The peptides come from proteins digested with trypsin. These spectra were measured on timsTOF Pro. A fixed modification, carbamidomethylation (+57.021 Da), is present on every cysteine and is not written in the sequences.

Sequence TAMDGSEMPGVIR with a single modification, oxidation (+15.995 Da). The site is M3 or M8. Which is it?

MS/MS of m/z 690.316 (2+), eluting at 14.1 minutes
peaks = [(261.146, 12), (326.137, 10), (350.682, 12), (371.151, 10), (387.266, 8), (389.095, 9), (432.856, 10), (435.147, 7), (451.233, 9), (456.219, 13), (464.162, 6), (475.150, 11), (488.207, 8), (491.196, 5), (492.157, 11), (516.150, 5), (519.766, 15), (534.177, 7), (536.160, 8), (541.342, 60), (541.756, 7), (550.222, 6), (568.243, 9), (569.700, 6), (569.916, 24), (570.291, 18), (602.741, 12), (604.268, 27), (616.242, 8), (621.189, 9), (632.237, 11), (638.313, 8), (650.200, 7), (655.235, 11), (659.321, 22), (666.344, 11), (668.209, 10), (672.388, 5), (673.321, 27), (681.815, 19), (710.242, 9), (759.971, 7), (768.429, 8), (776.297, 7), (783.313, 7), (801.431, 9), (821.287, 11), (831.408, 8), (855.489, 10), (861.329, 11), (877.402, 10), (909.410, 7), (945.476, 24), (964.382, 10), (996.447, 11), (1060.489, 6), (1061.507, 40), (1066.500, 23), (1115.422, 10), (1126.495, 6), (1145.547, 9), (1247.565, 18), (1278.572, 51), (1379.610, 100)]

Modified at M3: TAM(+15.99)DGSEMPGVIR. b4+ at 435.147, y7+ at 801.431 and y9+ at 945.476 can be matched with the modification on M3, but not with it on M8.

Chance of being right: 99%
Peak labels: [(371.151, "b4-CH4SO+"), (387.266, "y3+"), (435.147, "b4+"), (541.342, "y5+"), (604.268, "y11++"), (672.388, "y6+"), (681.815, "prec-NH3++"), (801.431, "y7+"), (821.287, "b8-H2O+"), (945.476, "y9+"), (1060.489, "y10+"), (1278.572, "y12+"), (1379.610, "prec+")]